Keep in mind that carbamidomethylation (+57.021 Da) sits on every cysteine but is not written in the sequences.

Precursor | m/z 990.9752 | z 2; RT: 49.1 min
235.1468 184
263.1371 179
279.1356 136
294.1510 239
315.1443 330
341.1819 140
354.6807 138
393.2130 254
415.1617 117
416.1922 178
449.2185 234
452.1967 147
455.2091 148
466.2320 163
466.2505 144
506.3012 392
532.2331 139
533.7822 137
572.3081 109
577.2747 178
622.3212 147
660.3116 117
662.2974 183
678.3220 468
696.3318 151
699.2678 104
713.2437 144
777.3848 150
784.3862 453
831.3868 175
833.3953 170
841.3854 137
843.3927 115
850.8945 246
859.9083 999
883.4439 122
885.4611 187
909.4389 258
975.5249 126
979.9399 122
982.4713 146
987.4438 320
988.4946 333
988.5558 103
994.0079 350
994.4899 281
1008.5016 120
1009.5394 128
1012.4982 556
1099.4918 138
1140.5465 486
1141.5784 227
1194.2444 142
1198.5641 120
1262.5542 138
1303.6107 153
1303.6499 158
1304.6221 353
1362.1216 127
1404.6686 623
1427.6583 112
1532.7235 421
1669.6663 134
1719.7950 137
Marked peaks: 859.9083: y13²⁺ | 1404.6686: y11 | 1012.4982: y8 | 1140.5465: y9 | 678.3220: b5 | 784.3862: y6 | 1532.7235: y12 | 506.3012: y4 | 315.1443: int. WQ | 994.4899: y8-H2O | 909.4389: y14²⁺ | 393.2130: y3 | 850.8945: y13-H2O²⁺ | 294.1510: y2 | 449.2185: b3 | 235.1468: a2 | 263.1371: b2 | 577.2747: b4 | 416.1922: int. WQT | 1303.6107: y10 | 982.4713: p-NH3²⁺ | 841.3854: b6 | 883.4439: y7 | 660.3116: b5-H2O
Best candidate: YVWQTYQEVYDIVM[Oxidation]K
ID confidence: very strong
Not ruled out: none close
Modifications: oxidation on M14
Calculated mass: 1979.9339 Da
Precursor mass error: +1.0 ppm
Cleavages seen: 12 of 14
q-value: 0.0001
Order not fixed by the main ion series: Y10-D11, M14-K15

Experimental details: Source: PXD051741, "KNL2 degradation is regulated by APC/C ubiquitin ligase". The specimen is from Arabidopsis thaliana. Cleaved with trypsin. MS used: maXis.